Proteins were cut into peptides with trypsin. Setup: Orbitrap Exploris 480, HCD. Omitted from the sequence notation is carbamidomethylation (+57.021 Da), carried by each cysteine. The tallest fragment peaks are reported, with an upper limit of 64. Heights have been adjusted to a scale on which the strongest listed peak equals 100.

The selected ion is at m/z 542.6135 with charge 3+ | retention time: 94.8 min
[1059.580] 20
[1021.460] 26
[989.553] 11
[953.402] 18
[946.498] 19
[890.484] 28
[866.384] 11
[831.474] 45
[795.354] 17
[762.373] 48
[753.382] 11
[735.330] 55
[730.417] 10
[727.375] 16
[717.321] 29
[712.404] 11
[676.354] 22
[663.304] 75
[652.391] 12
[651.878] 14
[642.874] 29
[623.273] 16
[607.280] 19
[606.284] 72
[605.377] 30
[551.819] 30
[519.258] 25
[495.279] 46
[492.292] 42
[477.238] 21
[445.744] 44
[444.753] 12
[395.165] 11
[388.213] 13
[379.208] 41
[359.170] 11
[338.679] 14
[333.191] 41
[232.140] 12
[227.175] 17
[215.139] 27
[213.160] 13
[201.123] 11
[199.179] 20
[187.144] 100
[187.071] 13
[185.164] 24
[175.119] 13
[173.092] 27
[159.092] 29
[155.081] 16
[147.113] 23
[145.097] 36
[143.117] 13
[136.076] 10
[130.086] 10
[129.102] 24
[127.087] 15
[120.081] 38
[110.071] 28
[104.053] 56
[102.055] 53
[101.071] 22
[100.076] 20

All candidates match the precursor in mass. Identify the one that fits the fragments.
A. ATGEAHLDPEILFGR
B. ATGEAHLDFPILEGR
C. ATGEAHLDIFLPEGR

The answer is A. b and y ions with a match: 12 for A, 8 for B and 8 for C.

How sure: 99%
Marked peaks: imm E 102.055 | y7+ 831.474 | y4+ 492.292 | y3+ 379.208 | imm F 120.081 | a2+ 145.097 | y5+ 605.377 | imm H 110.071 | b2+ 173.092 | b10+ 1021.460 | y9+ 1059.580 | y8+ 946.498 | b8+ 795.354 | y13++ 727.375 | b2-H2O+ 155.081 | y1+ 175.119 | y2+ 232.140 | int. GEAH 395.165